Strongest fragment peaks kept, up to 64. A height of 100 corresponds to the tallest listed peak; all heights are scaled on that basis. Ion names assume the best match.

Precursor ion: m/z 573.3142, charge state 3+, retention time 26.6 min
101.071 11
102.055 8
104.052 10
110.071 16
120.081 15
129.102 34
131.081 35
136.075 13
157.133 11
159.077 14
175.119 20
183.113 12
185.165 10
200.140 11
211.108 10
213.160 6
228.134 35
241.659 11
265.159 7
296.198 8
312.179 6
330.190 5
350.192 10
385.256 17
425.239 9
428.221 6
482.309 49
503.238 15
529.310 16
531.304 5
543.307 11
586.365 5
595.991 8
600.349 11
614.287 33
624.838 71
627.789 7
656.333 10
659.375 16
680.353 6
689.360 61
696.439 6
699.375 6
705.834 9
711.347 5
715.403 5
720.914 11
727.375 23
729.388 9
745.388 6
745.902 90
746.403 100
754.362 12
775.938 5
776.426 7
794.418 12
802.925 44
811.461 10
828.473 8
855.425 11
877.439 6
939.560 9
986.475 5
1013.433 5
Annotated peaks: immonium E at 102.055 | immonium Y at 136.075 | y1 at 175.119 | a2 at 200.140 | b2-NH3 at 211.108 | b2 at 228.134 | y5²⁺ at 265.159 | y5 at 529.310 | y10²⁺ at 543.307 | y6 at 600.349 | y11²⁺ at 624.838 | y12-H2O²⁺ at 680.353 | y12²⁺ at 689.360 | y7 at 729.388 | y13²⁺ at 745.902 | y13²⁺+i at 746.403 | y14-NH3²⁺ at 794.418 | y14²⁺ at 802.925
Assignment: LNLEYTRVEAPISGR (0.99)
Precursor error: +2.8 ppm; Backbone bonds with an ion: 9 of 14; Neutral mass: 1716.921 Da; Stretches of unproven order: T6-V8, P11-G14

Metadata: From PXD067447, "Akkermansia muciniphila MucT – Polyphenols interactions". The sample derives from Akkermansia muciniphila ATCC BAA-835. Experimental condition: strain: MucT (ATCC BAA-835); material: cells; medium: basal medium; treatment: vehicle control; time: 12 h. Digestion protease: trypsin. Instrument: Orbitrap Exploris 480 (fragmentation by HCD).